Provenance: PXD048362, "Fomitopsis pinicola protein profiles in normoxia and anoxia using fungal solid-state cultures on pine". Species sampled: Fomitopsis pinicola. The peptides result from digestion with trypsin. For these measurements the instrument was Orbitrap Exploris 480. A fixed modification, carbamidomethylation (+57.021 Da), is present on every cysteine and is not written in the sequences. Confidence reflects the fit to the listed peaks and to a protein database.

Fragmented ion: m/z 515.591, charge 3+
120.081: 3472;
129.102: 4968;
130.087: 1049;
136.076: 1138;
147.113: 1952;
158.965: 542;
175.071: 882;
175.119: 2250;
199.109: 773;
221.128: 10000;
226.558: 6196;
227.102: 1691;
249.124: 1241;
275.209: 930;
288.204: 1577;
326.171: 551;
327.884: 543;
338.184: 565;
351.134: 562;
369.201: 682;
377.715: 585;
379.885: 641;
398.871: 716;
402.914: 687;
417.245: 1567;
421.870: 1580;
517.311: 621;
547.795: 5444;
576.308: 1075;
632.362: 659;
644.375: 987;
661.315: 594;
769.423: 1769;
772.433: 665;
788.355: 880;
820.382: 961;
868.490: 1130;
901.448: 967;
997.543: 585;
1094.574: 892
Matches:
#1 TFSDPEVHEVEKK: 99%
PTMs: none
Formula: C68H105N17O24
Calculated monoisotopic mass: 1543.7518 Da
Explained intensity: 56%
Order not fixed by the main ion series: T1-F2, S3-D4, E9-E11
What each peak is:
120.081: 3472 "immonium F";
129.102: 4968 "y1-H2O";
130.087: 1049 "y1-NH3";
136.076: 1138 "?";
147.113: 1952 "y1";
158.965: 542 "?";
175.071: 882 "?";
175.119: 2250 "?";
199.109: 773 "internal-PE-CO";
221.128: 10000 "a2";
226.558: 6196 "?";
227.102: 1691 "internal-PE";
249.124: 1241 "b2";
275.209: 930 "y2";
288.204: 1577 "?";
326.171: 551 "internal-PEV";
327.884: 543 "?";
338.184: 565 "?";
351.134: 562 "?";
369.201: 682 "?";
377.715: 585 "?";
379.885: 641 "?";
398.871: 716 "?";
402.914: 687 "?";
417.245: 1567 "?";
421.870: 1580 "?";
517.311: 621 "?";
547.795: 5444 "y9++";
576.308: 1075 "?";
632.362: 659 "y5";
644.375: 987 "?";
661.315: 594 "?";
769.423: 1769 "y6";
772.433: 665 "?";
788.355: 880 "?";
820.382: 961 "?";
868.490: 1130 "y7";
901.448: 967 "?";
997.543: 585 "y8";
1094.574: 892 "?"